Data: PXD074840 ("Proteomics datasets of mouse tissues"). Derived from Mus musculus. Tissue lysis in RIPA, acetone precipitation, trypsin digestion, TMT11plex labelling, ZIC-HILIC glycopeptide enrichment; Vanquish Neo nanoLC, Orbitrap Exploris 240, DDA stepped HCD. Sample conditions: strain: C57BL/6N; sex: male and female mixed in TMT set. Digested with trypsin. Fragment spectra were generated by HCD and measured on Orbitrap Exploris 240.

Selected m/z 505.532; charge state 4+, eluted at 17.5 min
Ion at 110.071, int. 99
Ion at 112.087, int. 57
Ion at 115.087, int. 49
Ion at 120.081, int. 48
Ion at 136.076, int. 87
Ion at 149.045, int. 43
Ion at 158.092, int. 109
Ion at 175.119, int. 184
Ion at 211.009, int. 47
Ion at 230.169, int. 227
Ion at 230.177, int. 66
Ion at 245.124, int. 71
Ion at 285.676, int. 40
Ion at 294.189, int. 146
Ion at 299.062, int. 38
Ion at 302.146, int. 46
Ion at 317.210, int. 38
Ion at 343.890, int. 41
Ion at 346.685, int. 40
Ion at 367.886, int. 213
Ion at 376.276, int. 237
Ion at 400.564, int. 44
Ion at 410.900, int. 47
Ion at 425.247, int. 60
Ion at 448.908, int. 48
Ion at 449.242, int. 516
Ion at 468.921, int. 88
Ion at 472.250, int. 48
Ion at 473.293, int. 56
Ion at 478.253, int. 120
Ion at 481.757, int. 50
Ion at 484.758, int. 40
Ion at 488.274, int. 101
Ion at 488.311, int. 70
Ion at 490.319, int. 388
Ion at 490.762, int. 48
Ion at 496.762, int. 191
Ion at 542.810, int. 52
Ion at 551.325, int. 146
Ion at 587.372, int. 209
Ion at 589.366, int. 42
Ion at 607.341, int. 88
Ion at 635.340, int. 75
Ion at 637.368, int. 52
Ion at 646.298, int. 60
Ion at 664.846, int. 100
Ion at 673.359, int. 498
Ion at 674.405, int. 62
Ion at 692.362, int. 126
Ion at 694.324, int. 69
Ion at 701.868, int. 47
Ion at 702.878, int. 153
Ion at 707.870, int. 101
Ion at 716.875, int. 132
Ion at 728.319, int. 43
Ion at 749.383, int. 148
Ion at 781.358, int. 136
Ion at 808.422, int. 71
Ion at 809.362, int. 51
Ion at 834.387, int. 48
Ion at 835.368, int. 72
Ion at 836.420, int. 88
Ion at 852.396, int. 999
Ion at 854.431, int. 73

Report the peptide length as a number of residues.
Number of residues: 11.

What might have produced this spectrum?
[TMT6plex]-K[TMT6plex]RNEDEDSPNK[TMT6plex]
P(correct): 99%

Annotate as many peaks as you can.
b7+++ 449.242, b7++ 673.359, y2+ 490.319, y1+ 376.276, cleaved tag 230.169, b5+++ 367.886, y3+ 587.372, y3++ 294.189, b5++ 551.325, b8++ 716.875, b8+++ 478.253, b8-H2O++ 707.870, b7-NH3++ 664.846, y4+ 674.405, Imm-R-NH3 112.087, y2-NH3+ 473.293, b5-NH3++ 542.810, b6+++ 410.900, y3-NH3++ 285.676

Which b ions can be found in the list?
b5, b6, b7 and b8.

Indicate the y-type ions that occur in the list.
y1, y2, y3 and y4.

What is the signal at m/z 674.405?
m/z 674.405: y4+, the last 4 residues (SPNK), charge 1+.